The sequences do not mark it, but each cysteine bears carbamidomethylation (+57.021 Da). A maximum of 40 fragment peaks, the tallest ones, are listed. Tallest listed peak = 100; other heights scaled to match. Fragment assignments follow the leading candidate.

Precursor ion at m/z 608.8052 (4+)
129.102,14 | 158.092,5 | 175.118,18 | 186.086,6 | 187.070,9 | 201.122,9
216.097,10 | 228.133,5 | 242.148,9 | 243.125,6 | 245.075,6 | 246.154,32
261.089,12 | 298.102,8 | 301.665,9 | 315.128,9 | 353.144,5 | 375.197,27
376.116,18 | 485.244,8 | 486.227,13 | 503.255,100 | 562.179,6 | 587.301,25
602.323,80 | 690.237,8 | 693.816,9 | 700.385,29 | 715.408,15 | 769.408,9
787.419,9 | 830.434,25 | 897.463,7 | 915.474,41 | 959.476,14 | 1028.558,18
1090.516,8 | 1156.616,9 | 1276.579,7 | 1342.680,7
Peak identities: 175.118 (y1 +R) | 246.154 (y2 +A) | 375.197 (y3 +E) | 503.255 (y4 +Q) | 602.323 (y5 +V) | 301.665 (y5^2) | 715.408 (y6 +I) | 830.434 (y7 +D) | 959.476 (y8 +E) | 1090.516 (y9 +M) | 1276.579 (y11 +GE) | 587.301 (b5) | 700.385 (b6 +I) | 787.419 (b7 +S) | 915.474 (b8 +Q) | 1028.558 (b9 +I) | 1156.616 (b10 +Q) | 1342.680 (b12 +GE) | 158.092 (y1-NH3) | 485.244 (y4-H2O) | 486.227 (y4-NH3) | 243.125 (y4-H2O^2) | 693.816 (y12-H2O^2) | 769.408 (b7-H2O) | 897.463 (b8-H2O) | 186.086 (int QG) | 187.070 (int GE) | 201.122 (int IS) | 216.097 (int SQ) | 228.133 (int VQ) | 242.148 (int QI) | 245.075 (int ED) | 261.089 (int EM) | 315.128 (int QGE) | 376.116 (int MED)
Peptide call: KLETDISQIQGEMEDIVQEAR, near certain, 99%
Mods: none
Chemical formula: C101H170N28O39S
Calculated mass: 2431.1901 Da
Precursor error: +0.7 ppm
Explained intensity: 94%
Bond coverage: 15 of 20

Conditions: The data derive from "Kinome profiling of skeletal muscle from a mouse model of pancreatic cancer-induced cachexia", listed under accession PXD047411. The origin of the sample is Mus musculus. Conditions of this sample: strain: C57BL/6J; material: quadriceps muscle; extract: multiplexed kinase inhibitor bead enrichment. Protease used: trypsin. The fragmentation method was HCD, and the measurements were made on Q Exactive HF.